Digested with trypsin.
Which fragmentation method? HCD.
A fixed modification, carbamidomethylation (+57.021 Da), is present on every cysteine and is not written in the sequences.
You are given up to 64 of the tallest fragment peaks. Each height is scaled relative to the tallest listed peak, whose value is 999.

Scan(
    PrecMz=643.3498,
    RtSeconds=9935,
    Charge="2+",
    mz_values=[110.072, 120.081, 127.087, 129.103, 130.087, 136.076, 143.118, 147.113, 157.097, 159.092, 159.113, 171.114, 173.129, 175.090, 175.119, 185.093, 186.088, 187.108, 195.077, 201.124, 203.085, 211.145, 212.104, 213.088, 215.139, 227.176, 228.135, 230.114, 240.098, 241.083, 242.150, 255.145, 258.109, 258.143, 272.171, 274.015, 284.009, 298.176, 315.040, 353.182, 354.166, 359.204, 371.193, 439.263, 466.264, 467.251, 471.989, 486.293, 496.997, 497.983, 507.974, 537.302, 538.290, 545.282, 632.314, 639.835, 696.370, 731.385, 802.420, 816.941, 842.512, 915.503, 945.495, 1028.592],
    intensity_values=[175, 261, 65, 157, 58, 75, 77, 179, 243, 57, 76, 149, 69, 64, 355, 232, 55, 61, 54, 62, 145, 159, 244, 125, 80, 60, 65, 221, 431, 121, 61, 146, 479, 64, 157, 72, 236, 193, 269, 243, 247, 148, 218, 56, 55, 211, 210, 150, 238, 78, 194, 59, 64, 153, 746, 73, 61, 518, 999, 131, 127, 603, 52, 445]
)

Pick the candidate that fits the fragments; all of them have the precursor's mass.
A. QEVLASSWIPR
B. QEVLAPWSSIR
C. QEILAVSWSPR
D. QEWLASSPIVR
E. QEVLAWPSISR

QEILAVSWSPR, choice C. Per candidate, the matched b and y ions number 4 for A, 3 for B, 11 for C, 4 for D and 3 for E.

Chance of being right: 99%
Peak annotations:
m/z 175.119: y1
m/z 272.171: y2
m/z 359.204: y3
m/z 545.282: y4
m/z 632.314: y5
m/z 731.385: y6
m/z 802.420: y7
m/z 915.503: y8
m/z 1028.592: y9
m/z 258.109: b2
m/z 371.193: b3
m/z 255.145: y2-17
m/z 240.098: b2-18
m/z 241.083: b2-17
m/z 353.182: b3-18
m/z 354.166: b3-17
m/z 466.264: b4-18
m/z 467.251: b4-17
m/z 537.302: b5-18
m/z 538.290: b5-17
m/z 230.114: a2
m/z 143.118: int(AV-28)
m/z 157.097: int(SP-28)
m/z 159.113: int(VS-28)
m/z 171.114: int(AV)
m/z 185.093: int(SP)
m/z 187.108: int(VS)
m/z 227.176: int(IL)
m/z 258.143: int(AVS)
m/z 159.092: imm W